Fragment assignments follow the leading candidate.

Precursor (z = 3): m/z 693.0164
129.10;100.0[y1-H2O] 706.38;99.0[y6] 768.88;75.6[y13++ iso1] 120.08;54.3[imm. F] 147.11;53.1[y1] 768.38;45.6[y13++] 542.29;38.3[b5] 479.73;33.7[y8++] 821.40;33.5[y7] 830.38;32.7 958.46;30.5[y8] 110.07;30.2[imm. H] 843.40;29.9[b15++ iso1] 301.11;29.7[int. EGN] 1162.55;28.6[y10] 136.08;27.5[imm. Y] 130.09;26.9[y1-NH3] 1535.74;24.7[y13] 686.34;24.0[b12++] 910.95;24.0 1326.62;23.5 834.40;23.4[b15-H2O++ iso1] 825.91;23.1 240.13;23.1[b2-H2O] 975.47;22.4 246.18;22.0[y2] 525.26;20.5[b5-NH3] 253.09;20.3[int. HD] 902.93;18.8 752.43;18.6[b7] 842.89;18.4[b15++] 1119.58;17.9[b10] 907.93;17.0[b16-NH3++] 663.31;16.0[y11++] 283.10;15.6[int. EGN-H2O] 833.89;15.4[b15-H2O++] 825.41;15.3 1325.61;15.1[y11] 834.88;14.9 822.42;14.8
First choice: KEGNLPLYGFHDPESFVK
ID confidence: near certain
Close rivals: nothing close
Modifications: none | Formula: C97H141N23O28 | Mass error: -2.1 ppm | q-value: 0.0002 | Protein match: 6-phosphogluconate dehydrogenase, decarboxylating 2 (PGD2, Q9FWA3) | Protein positions: 50-67 | Species: Arabidopsis thaliana | Order taken from the database: K1-L5, P6-L7, G9-F10, P13-S15

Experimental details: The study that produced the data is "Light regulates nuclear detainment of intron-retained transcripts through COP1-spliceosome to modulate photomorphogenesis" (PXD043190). The sample was prepared from Arabidopsis thaliana. Conditions of this sample: genotype: DCS3 overexpression (HA tag); treatment: immunoprecipitation bait DCS3 (HA tag). Proteolysis was carried out with trypsin. Acquisition details: instrument Orbitrap Fusion, fragmentation HCD.